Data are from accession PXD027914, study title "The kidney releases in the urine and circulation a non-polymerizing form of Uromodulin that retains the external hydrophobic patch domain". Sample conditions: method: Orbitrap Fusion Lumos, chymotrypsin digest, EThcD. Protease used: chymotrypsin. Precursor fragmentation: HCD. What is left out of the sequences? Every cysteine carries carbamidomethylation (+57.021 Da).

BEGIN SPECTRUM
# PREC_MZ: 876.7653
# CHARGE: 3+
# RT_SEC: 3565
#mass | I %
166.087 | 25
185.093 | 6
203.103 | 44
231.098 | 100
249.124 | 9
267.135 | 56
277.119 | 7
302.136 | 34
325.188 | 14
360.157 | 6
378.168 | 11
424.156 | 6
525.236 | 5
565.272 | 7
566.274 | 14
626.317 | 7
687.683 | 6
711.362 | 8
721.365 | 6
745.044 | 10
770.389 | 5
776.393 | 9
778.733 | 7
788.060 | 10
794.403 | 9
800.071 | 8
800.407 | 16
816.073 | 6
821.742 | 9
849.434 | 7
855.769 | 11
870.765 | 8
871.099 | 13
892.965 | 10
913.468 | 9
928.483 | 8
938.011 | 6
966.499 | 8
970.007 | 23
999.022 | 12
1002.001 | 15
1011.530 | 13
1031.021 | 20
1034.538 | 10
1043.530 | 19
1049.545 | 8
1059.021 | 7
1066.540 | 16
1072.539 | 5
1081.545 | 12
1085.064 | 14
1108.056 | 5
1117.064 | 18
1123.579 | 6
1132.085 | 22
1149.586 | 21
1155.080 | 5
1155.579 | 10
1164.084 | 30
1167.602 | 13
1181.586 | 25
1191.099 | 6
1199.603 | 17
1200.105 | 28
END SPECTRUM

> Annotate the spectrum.
- y1 +F, 166.087
- y2 +T, 267.135
- y16++, 1002.001
- y17++ +N, 1059.021
- y19++ +PL, 1164.084
- y19+++, 776.393
- y20++ +A, 1199.603
- y20+++, 800.071
- b2 +TE, 231.098
- b3 +A, 302.136
- b6 +PLN, 626.317
- b15++, 849.434
- b16++ +Q, 913.468
- b17++ +I, 970.007
- b18++ +M(+15.99), 1043.530
- b19++ +F, 1117.064
- b20++ +E, 1181.586
- y2-H2O, 249.124
- y3-H2O, 378.168
- y4-H2O, 525.236
- y19-CH4SO++, 1132.085
- y19-H2O++, 1155.080
- y19-NH3++, 1155.579
- y20-CH4SO++, 1167.602
- y20-NH3++, 1191.099
- b19-H2O++, 1108.056
- a2, 203.103
- p-H2O+++, 870.765
- p-NH3+++, 871.099
- internal FE, 277.119
- internal PLN, 325.188
- internal M(+15.99)FE, 424.156
- y20+++ 13C, 800.407
- y20++ 13C, 1200.105

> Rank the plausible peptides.
TEAPLNPKANREKM(+15.99)TQIM(+15.99)FETF
Confidence: secure, 99%